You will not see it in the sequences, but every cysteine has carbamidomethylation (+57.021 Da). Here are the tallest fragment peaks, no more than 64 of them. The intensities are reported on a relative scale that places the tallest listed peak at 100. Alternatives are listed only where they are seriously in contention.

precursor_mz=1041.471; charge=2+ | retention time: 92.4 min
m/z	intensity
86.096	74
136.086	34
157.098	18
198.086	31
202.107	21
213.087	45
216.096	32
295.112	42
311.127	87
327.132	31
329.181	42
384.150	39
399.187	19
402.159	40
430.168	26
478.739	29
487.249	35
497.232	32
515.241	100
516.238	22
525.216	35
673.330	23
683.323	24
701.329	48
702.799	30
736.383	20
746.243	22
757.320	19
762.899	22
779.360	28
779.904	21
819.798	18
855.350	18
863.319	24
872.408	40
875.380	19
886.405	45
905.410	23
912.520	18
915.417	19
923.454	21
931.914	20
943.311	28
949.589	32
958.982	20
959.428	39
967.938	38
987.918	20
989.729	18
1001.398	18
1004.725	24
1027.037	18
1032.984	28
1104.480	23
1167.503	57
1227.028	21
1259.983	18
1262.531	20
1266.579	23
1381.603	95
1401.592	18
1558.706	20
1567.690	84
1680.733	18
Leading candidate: GEGSAIWDVDEELRDVYE - 99%
Modifications: none | Explained intensity: 51% | Taxon: Haloferax mediterranei | Measured neutral mass: 2080.927 Da
Marked peaks: L/I immonium (86.10); a_3 (216.10); y_2 (311.13); int. GSAI (329.18); b_5-H2O (384.15); b_5 (402.16); a_6 (487.25); b_6-H2O (497.23); b_6 (515.24); y_4 (525.22); a_7 (673.33); b_7 (701.33); b_14 2+ (779.36); b_16 2+ (886.41); b_9 (915.42); y_7 (923.45); b_17-NH3 2+ (959.43); b_17 2+ (967.94); y_9 (1167.50); y_10 (1266.58); y_11 (1381.60); y_12 (1567.69)

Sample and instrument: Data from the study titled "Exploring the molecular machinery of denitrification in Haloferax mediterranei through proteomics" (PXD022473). The sample under study is from Haloferax mediterranei ATCC 33500. Recorded for this sample: strain: R-4 (ATCC 33500); material: membrane fraction (detergent micelles); genotype: wild type; treatment: anaerobic with 50 mM nitrate (denitrifying); time: 6 days anaerobic incubation; medium: 20% salt water with 0.5% yeast extract; extract: Triton X-100 solubilised membrane proteins; method: reversed-phase peptide LC, positive ESI QTOF, Auto MS/MS. The protein sample was treated with trypsin for digestion. Acquired with CID fragmentation.